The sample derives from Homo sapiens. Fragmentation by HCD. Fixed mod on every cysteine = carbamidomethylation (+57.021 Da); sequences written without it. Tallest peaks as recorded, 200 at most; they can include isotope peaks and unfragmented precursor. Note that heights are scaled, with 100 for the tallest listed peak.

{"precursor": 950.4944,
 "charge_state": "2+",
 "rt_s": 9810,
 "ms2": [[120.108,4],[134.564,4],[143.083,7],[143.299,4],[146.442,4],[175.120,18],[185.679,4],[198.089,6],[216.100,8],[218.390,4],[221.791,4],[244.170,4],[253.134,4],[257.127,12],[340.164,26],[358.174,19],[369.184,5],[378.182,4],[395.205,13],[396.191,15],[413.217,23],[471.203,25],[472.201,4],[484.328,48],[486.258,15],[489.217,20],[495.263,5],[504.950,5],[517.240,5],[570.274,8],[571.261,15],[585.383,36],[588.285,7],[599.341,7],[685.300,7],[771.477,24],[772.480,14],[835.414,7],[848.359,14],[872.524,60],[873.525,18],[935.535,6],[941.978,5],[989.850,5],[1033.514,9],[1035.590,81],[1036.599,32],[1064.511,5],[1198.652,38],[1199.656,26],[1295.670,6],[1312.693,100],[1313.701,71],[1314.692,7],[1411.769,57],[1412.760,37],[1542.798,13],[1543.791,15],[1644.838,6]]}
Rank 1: AANTMVNYYTSVTPVLR
Confidence in the match: very high
PTMs: none
Cleavages seen: 12 of 16
Protein: Polypyrimidine tract-binding protein 1 (PTBP1, P26599)
Location: 106-122
Organism: Homo sapiens
Neutral mass: 1898.974 Da
Order taken from the database: S11-V12, P14-L16
Fragment assignments: [(143.08, "b2"), (175.12, "y1"), (198.09, "internal NT-H2O"), (216.10, "internal NT"), (257.13, "b3"), (340.16, "b4-H2O"), (358.17, "b4"), (471.20, "b5-H2O"), (484.33, "y4"), (489.22, "b5"), (570.27, "b6-H2O"), (571.26, "b6-NH3"), (585.38, "y5"), (588.29, "b6"), (685.30, "b7-NH3"), (771.48, "y7"), (772.48, "y7 13C"), (848.36, "b8-NH3"), (872.52, "y8"), (873.53, "y8 13C"), (941.98, "precursor-NH3++"), (1035.59, "y9"), (1036.60, "y9 13C"), (1198.65, "y10"), (1199.66, "y10 13C"), (1295.67, "y11-NH3"), (1312.69, "y11"), (1313.70, "y11 13C"), (1411.77, "y12"), (1412.76, "y12 13C"), (1542.80, "y13"), (1543.79, "y13 13C")]